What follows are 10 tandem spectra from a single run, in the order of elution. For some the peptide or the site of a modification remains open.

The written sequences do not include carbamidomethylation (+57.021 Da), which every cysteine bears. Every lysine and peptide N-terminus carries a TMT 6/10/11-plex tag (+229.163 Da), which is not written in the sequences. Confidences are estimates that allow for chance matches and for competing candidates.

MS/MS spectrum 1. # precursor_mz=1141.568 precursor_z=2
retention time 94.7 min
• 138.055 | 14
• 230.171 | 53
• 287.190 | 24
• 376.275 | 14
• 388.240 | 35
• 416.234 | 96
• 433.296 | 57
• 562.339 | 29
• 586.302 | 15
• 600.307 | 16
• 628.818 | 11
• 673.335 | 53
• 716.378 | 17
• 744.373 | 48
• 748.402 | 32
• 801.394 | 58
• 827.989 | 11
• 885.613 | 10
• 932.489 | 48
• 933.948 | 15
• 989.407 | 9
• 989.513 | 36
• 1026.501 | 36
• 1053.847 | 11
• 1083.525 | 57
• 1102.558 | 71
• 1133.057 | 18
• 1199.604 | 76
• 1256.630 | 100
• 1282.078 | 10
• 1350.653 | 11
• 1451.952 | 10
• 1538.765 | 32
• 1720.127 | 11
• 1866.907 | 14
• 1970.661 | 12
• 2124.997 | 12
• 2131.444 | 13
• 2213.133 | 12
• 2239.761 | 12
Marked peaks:
* 376.275 = y1+ +K
* 433.296 = y2+ +G
* 562.339 = y3+ +E
* 748.402 = y5+ +GE
* 932.489 = y7+ +PS
* 989.513 = y8+ +G
* 1102.558 = y9+ +P(ox)
* 1199.604 = y10+ +P
* 600.307 = y10++
* 1256.630 = y11+ +G
* 628.818 = y11++
* 1538.765 = y14+ +GPQ
* 1866.907 = y18+
* 933.948 = y18++
* 287.190 = b1+ +G
* 416.234 = b2+ +E
* 586.302 = b4+ +P(ox)G
* 673.335 = b5+ +S
* 744.373 = b6+ +A
* 801.394 = b7+ +G
* 1026.501 = b9+ +PQ
* 1083.525 = b10+ +G
* 1350.653 = b13+ +PP(ox)G
* 388.240 = a2+
* 716.378 = a6+
* 1133.057 = precursor-NH3++
* 230.171 = tag ion
Match: GEP(ox)GSAGPQGPP(ox)GPSGEEGK
Estimated confidence: moderate
Neutral mass: 2281.121 Da

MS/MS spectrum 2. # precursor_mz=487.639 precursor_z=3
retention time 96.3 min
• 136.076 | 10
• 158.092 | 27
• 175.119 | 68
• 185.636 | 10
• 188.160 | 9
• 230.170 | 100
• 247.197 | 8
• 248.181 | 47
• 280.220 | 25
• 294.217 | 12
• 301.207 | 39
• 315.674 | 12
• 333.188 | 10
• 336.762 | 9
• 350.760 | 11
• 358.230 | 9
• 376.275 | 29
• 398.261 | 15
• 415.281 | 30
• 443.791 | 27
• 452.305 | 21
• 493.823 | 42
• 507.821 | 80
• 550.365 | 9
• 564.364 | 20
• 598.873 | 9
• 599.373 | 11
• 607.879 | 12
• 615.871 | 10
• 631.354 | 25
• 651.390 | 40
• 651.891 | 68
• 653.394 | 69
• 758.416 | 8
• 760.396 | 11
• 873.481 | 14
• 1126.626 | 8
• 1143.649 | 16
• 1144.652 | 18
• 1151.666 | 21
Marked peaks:
* 175.119 = y1+ +R
* 333.188 = y3+ +SA
* 631.354 = y6+ +GQI
* 760.396 = y7+ +E
* 873.481 = y8+ +L
* 294.217 = b1++ +K
* 350.760 = b2++ +L
* 415.281 = b3++ +E
* 443.791 = b4++ +G
* 507.821 = b5++ +Q
* 564.364 = b6++ +I
* 607.879 = b7++ +S
* 158.092 = y1-NH3+
* 598.873 = b7-H2O++
* 230.170 = tag ion
* 599.373 = b7-H2O++ iso1
Match: KLEGQISAR picked at isotope +1
Estimated confidence: very strong
Backbone bonds with an ion: 8 of 8; Protein's organism: Homo sapiens; Neutral mass: 1459.895 Da (M+1 peak)

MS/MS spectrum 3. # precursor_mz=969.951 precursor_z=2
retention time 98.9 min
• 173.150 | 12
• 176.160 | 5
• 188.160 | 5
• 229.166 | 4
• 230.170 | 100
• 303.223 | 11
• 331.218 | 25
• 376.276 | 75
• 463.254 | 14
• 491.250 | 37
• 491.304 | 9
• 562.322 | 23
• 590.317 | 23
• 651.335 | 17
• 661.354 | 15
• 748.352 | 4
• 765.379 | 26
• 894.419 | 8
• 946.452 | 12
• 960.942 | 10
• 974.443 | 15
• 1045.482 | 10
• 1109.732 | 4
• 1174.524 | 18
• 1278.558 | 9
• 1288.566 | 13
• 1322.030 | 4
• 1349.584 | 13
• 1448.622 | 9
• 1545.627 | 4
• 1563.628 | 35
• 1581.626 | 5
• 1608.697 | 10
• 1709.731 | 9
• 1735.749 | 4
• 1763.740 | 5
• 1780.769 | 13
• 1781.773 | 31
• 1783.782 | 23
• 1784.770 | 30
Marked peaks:
* 376.276 = y1+ +K
* 491.304 = y2+ +D
* 651.335 = y3+ +C
* 765.379 = y4+ +N
* 894.419 = y5+ +E
* 1278.558 = y9+
* 1349.584 = y10+ +A
* 1608.697 = y12+ +CV
* 331.218 = b1+ +T
* 491.250 = b2+ +C
* 590.317 = b3+ +V
* 661.354 = b4+ +A
* 974.443 = b7+ +D(-h2o)ES
* 1045.482 = b8+ +A
* 1174.524 = b9+ +E
* 1288.566 = b10+ +N
* 1563.628 = b12+ +CD
* 748.352 = y4-NH3+
* 1545.627 = b12-H2O+
* 303.223 = a1+
* 463.254 = a2+
* 562.322 = a3+
* 946.452 = a7+
* 960.942 = precursor-H2O++
* 230.170 = tag ion
Match: TCVAD(-h2o)ESAENCDK
Estimated confidence: weak
Competing matches: TCVADE(-h2o)SAENCDK [very weak]; TCVADES(-h2o)AENCDK [very weak]
Localization is not certain.
Protein's organism: Homo sapiens; Neutral mass: 1937.887 Da

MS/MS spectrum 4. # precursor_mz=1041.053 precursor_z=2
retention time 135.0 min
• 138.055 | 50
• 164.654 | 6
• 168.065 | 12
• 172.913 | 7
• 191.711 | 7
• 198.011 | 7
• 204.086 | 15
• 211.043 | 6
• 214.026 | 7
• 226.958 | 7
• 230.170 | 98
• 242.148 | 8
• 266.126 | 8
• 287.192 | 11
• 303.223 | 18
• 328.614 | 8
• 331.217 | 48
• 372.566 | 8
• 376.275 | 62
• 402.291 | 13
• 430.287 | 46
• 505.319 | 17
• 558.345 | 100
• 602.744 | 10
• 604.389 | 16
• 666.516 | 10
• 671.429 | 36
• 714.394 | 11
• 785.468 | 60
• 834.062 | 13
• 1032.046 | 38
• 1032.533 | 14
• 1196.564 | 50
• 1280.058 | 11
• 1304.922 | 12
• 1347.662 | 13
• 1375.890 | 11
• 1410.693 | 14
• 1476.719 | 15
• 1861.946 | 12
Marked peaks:
* 376.275 = y1+ +K
* 505.319 = y2+ +E
* 604.389 = y3+ +V
* 1196.564 = y8+
* 331.217 = b1+ +T
* 430.287 = b2+ +V
* 558.345 = b3+ +Q
* 671.429 = b4+ +L
* 785.468 = b5+ +N
* 1476.719 = b11+
* 303.223 = a1+
* 402.291 = a2+
* 1032.046 = precursor-NH3++
* 242.148 = internal-QL
* 230.170 = tag ion
Match: TVQLNVCSSEEVEK picked at isotope +1
Estimated confidence: very strong
Backbone bonds with an ion: 9 of 13; Protein's organism: Homo sapiens; Neutral mass: 2080.091 Da (M+1 peak)

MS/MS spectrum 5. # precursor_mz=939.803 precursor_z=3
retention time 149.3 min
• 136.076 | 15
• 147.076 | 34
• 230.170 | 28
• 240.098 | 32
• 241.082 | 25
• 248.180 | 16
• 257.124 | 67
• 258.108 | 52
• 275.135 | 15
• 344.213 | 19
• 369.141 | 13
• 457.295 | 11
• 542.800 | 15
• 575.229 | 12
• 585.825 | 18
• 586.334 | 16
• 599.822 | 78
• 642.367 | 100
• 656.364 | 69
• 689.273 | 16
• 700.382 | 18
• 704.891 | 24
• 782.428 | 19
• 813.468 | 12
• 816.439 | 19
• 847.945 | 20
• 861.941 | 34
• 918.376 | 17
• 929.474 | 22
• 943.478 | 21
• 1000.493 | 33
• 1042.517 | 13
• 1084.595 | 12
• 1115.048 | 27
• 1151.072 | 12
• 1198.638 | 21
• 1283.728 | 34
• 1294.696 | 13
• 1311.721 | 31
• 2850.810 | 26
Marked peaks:
* 147.076 = y1+ +Q
* 275.135 = y2+ +Q
* 344.213 = b1+ +N
* 457.295 = b2+ +L
* 586.334 = b3+ +E
* 700.382 = b4+ +N
* 813.468 = b5+ +I
* 1084.595 = b7+ +RD
* 542.800 = b7++
* 1198.638 = b8+ +N
* 599.822 = b8++
* 1311.721 = b9+ +L
* 656.364 = b9++
* 704.891 = b10++ +P
* 861.941 = b13++ +PGC
* 943.478 = b14++ +Y
* 1000.493 = b15++ +N
* 1115.048 = b17++ +TQ
* 257.124 = y2-H2O+
* 258.108 = y2-NH3+
* 1294.696 = b9-NH3+
* 1283.728 = a9+
* 575.229 = internal-PPGCY
* 689.273 = internal-PPGCYN
* 136.076 = Imm-Y
* 230.170 = tag ion
Match: NLENIRDNLPPGCYNTQALEQQ picked at isotope +1
Estimated confidence: very strong
Backbone bonds with an ion: 15 of 21; Protein's organism: Homo sapiens; Neutral mass: 2816.387 Da (M+1 peak)

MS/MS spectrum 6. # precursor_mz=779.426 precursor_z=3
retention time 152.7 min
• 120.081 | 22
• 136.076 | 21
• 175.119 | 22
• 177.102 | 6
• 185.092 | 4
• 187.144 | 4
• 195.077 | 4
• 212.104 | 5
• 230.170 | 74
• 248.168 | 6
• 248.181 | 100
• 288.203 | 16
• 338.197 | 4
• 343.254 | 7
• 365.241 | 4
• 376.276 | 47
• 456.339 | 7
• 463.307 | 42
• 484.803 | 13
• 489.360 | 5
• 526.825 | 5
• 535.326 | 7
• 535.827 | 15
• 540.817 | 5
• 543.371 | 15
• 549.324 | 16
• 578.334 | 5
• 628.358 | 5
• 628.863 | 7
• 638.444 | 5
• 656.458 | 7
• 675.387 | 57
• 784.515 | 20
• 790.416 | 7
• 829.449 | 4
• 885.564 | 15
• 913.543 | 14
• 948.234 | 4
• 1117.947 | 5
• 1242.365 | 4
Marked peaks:
* 376.276 = y1+ +K
* 463.307 = y2+ +S
* 578.334 = y3+ +D
* 675.387 = y4+ +P
* 338.197 = y4++
* 790.416 = y5+ +D
* 343.254 = b1+ +L
* 456.339 = b2+ +I
* 543.371 = b3+ +S
* 656.458 = b4+ +L
* 784.515 = b5+ +Q
* 638.444 = b4-H2O+
* 913.543 = b6-H2O+
* 230.170 = tag ion
Match: LISLQM(ox)ETTGLIDPDSK picked at isotope +1
Estimated confidence: strong
Backbone bonds with an ion: 10 of 16; Protein's organism: Homo sapiens; Neutral mass: 2335.256 Da (M+1 peak)

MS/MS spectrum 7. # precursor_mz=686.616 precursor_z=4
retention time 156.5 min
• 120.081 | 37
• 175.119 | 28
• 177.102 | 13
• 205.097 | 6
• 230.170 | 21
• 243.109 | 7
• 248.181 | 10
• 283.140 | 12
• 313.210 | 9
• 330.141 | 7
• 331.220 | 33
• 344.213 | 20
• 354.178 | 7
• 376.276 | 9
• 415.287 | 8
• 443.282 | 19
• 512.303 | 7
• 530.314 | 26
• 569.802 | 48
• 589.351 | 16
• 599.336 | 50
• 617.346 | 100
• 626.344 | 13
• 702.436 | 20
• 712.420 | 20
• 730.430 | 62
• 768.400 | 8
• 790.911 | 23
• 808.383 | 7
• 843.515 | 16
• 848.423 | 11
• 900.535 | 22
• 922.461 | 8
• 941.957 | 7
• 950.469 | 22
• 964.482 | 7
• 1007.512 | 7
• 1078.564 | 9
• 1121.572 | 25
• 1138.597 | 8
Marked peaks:
* 175.119 = y1+ +R
* 331.220 = y2+ +R
* 1138.597 = y10+
* 569.802 = y10++
* 626.344 = y11++ +L
* 790.911 = y14++ +SNQ
* 848.423 = y15++ +D
* 950.469 = y17++ +GF
* 344.213 = b1+ +N
* 443.282 = b2+ +V
* 530.314 = b3+ +S
* 617.346 = b4+ +S
* 730.430 = b5+ +I
* 843.515 = b6+ +L
* 900.535 = b7+ +G
* 313.210 = y2-H2O+
* 768.400 = y6-NH3+
* 1121.572 = y10-NH3+
* 941.957 = y17-NH3++
* 512.303 = b3-H2O+
* 599.336 = b4-H2O+
* 712.420 = b5-H2O+
* 415.287 = a2+
* 589.351 = a4+
* 702.436 = a5+
* 177.102 = internal-GF-CO
* 205.097 = internal-GF
* 243.109 = internal-NQ
* 283.140 = internal-PAN
* 330.141 = internal-SNQ
* 354.178 = internal-PANA
* 120.081 = Imm-F
* 230.170 = tag ion
Match: NVSSILGFDSNQLPANAPIEDRR picked at isotope +1
Estimated confidence: very strong
Backbone bonds with an ion: 13 of 22; Protein's organism: Homo sapiens; Neutral mass: 2742.435 Da (M+1 peak)

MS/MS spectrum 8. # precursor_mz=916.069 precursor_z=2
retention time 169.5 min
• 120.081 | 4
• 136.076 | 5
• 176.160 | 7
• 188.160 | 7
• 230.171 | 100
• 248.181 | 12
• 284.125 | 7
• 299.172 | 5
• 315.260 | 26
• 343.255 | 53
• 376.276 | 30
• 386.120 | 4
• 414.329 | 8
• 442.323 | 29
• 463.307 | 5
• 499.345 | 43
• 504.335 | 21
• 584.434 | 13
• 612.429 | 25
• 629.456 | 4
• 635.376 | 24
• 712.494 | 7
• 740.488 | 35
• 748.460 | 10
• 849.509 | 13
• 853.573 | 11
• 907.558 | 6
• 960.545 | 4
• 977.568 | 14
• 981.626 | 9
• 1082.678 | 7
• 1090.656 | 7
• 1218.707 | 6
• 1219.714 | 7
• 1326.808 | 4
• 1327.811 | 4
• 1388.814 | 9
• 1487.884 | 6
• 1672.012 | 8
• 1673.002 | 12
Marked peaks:
* 376.276 = y1+ +K
* 504.335 = y2+ +Q
* 635.376 = y3+ +M
* 748.460 = y4+ +L
* 849.509 = y5+ +T
* 977.568 = y6+ +Q
* 1090.656 = y7+ +I
* 1218.707 = y8+ +Q
* 1388.814 = y10+ +GI
* 1487.884 = y11+ +V
* 343.255 = b1+ +L
* 442.323 = b2+ +V
* 499.345 = b3+ +G
* 612.429 = b4+ +I
* 740.488 = b5+ +Q
* 853.573 = b6+ +I
* 981.626 = b7+ +Q
* 1082.678 = b8+ +T
* 1326.808 = b10+ +LM
* 960.545 = y6-NH3+
* 315.260 = a1+
* 414.329 = a2+
* 584.434 = a4+
* 712.494 = a5+
* 299.172 = internal-GIQ
* 230.171 = tag ion
* 1219.714 = y8+ iso1
* 1327.811 = b10+ iso1
Match: LVGIQIQTLMQK picked at isotope +1
Estimated confidence: very strong
Backbone bonds with an ion: 11 of 11; Protein's organism: Homo sapiens; Neutral mass: 1830.123 Da (M+1 peak)

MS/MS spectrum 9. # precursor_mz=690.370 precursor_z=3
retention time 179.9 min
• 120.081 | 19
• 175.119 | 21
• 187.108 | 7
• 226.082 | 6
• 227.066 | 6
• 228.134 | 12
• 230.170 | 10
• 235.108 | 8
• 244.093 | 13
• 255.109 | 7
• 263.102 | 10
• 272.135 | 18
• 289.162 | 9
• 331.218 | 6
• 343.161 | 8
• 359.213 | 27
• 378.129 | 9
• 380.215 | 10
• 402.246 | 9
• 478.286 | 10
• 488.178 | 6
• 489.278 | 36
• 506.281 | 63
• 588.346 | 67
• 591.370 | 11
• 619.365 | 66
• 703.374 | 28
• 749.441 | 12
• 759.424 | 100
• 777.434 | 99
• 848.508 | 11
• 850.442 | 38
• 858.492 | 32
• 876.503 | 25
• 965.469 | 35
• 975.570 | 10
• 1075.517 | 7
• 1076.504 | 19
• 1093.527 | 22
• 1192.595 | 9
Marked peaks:
* 175.119 = y1+ +R
* 289.162 = y2+ +N
* 402.246 = y3+ +L
* 489.278 = y4+ +S
* 588.346 = y5+ +V
* 703.374 = y6+ +D
* 850.442 = y7+ +F
* 965.469 = y8+ +D
* 1093.527 = y9+ +Q
* 1192.595 = y10+ +V
* 359.213 = b1+ +E
* 506.281 = b2+ +F
* 619.365 = b3+ +L
* 777.434 = b5+ +AS
* 876.503 = b6+ +V
* 975.570 = b7+ +V
* 272.135 = y2-NH3+
* 1075.517 = y9-H2O+
* 1076.504 = y9-NH3+
* 759.424 = b5-H2O+
* 858.492 = b6-H2O+
* 331.218 = a1+
* 478.286 = a2+
* 591.370 = a3+
* 749.441 = a5+
* 848.508 = a6+
* 187.108 = internal-SV
* 228.134 = internal-VQ
* 235.108 = internal-DF-CO
* 244.093 = internal-QD
* 263.102 = internal-DF
* 343.161 = internal-VQD
* 378.129 = internal-DFD
* 120.081 = Imm-F
* 230.170 = tag ion
Match: EFLASVVQDFDVSLNR picked at isotope +1
Estimated confidence: very strong
Backbone bonds with an ion: 14 of 15; Protein's organism: Homo sapiens; Neutral mass: 2068.088 Da (M+1 peak)

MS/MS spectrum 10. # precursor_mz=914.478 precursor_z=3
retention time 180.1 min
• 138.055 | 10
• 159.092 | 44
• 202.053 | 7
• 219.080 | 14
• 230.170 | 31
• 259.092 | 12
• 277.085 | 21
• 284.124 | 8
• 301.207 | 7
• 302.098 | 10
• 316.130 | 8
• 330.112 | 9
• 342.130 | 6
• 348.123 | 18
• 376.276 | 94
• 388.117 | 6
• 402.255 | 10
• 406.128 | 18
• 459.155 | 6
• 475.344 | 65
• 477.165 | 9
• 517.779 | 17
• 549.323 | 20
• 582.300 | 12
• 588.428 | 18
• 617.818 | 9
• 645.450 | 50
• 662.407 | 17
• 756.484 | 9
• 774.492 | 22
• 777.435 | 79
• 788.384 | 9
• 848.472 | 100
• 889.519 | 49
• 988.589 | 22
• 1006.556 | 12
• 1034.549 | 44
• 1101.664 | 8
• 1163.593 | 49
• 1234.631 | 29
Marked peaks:
* 376.276 = y1+ +K
* 475.344 = y2+ +V
* 588.428 = y3+ +L
* 645.450 = y4+ +G
* 774.492 = y5+ +E
* 889.519 = y6+ +D
* 988.589 = y7+ +V
* 1101.664 = y8+ +L
* 301.207 = b1+ +A
* 402.255 = b2+ +T
* 549.323 = b3+ +F
* 662.407 = b4+ +L
* 777.435 = b5+ +D
* 848.472 = b6+ +A
* 1034.549 = b7+ +W
* 1163.593 = b8+ +E
* 1234.631 = b9+ +A
* 756.484 = y5-H2O+
* 1006.556 = a7+
* 219.080 = internal-AM(ox)
* 259.092 = internal-EE
* 277.085 = internal-M(ox)E
* 302.098 = internal-DEG
* 316.130 = internal-WE
* 330.112 = internal-EAM(ox)-H2O
* 348.123 = internal-EAM(ox)
* 388.117 = internal-M(ox)EE-H2O
* 406.128 = internal-M(ox)EE
* 477.165 = internal-EAM(ox)E
* 159.092 = Imm-W
* 230.170 = tag ion
Match: ATFLDAWEAM(ox)EELVDEGLVK picked at isotope +1
Estimated confidence: very strong
Backbone bonds with an ion: 17 of 19; Protein's organism: Homo sapiens; Neutral mass: 2740.412 Da (M+1 peak)

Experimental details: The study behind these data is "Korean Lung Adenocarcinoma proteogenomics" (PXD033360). The sample under study is from Homo sapiens. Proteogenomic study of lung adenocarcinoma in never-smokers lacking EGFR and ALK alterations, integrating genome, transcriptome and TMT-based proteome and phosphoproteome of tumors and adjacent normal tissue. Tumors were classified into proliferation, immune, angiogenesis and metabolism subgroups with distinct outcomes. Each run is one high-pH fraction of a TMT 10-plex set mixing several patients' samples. The sample: material: lung tissue; clinical group: never-smoker lung adenocarcinoma without EGFR or ALK alteration; extract: tryptic peptides, high-pH reversed-phase fraction, global proteome; fraction: 9. Proteins were proteolysed with trypsin. Setup: Q Exactive, HCD.